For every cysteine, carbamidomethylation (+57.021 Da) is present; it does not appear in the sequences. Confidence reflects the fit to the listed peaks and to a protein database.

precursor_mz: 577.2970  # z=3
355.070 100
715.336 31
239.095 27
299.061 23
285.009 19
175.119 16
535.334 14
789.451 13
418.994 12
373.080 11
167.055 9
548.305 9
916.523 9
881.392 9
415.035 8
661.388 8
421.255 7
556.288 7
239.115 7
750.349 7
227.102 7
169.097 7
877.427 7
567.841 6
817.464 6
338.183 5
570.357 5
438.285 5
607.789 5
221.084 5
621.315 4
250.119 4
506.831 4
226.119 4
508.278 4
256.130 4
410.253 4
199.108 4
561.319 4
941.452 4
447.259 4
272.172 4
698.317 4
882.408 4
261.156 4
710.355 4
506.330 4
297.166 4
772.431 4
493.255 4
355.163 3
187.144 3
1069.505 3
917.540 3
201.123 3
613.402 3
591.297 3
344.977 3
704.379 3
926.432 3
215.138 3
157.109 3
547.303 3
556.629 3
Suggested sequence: DRVETNPEQLTAASAK (prob. 90%)
Modifications: none | Elemental formula: C71H120N22O28 | Precursor mass error: +2.8 ppm | Intensity explained: 18% | Bond coverage: 5 of 15 | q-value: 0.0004 | Observed mass: 1728.869 Da | Residues the ladder does not order: D1-N6, P7-E8, A12-K16
Interpreted peaks: 201.123 y_2-NH3 | 447.259 y_5 | 508.278 y_10^2 | 548.305 y_6 | 556.288 y_11-H2O^2 | 661.388 y_7 | 698.317 b_6-NH3 | 715.336 b_6 | 772.431 y_8-NH3 | 789.451 y_8 | 941.452 b_8 | 1069.505 b_9

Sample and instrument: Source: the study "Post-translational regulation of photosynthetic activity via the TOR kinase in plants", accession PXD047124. The sample is from Nicotiana benthamiana. Sample conditions: material: leaf; treatment: AZD-8055 (TOR inhibitor); dose: 10 µM. Digest: trypsin. Spectra from Q Exactive, fragmentation method HCD.